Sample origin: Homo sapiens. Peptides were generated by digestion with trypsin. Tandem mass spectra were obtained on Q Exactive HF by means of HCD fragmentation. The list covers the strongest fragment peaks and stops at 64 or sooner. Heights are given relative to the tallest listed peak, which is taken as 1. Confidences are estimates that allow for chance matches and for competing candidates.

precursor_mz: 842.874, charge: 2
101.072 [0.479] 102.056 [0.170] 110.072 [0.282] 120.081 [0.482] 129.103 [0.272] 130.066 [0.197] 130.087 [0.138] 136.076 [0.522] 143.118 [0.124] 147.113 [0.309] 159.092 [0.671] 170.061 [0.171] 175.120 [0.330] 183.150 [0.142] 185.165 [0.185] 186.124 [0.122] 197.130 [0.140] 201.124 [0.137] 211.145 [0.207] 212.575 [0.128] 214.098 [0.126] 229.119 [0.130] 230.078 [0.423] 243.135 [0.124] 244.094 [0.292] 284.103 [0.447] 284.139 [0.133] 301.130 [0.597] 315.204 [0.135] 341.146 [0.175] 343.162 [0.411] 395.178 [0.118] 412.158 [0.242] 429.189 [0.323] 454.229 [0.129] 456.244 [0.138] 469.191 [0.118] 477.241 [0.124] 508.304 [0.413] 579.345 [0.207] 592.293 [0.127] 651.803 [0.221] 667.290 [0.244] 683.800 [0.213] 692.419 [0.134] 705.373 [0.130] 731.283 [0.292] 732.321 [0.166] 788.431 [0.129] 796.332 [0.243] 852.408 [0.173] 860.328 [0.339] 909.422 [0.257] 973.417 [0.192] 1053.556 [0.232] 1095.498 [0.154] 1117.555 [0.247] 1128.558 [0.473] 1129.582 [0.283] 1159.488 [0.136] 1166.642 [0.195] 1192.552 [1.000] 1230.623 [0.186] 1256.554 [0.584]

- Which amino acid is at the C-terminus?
  R, arginine.

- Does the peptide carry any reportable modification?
  Yes, list oxidation on M10 and oxidation on M11.

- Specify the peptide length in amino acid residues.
  12 residues in total.

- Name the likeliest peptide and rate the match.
  WNQPWLEFDM[+15.9949]M[+15.9949]R
Match confidence: 0.99

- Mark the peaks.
  101.07 (imm. Q) | 102.06 (imm. E) | 120.08 (imm. F) | 159.09 (imm. W) | 175.12 (y1) | 284.10 (b2-NH3) | 301.13 (b2) | 412.16 (b3-NH3) | 429.19 (b3) | 469.19 (y3) | 667.29 (y5-CH4SO) | 683.80 (y10-H2O²⁺) | 731.28 (y5) | 796.33 (y6-CH4SO) | 860.33 (y6) | 973.42 (y7) | 1095.50 (y8-CH4SO) | 1159.49 (y8) | 1192.55 (y9-CH4SO) | 1256.55 (y9)
Probably mixed in: DNLLLDM[+15.9949]YLAPHVR, 2+, precursor 843.44. Ions: 230.08 (b2) | 343.16 (b3) | 456.24 (b4) | 508.30 (y4) | 692.42 (y6) | 1117.56 (y9)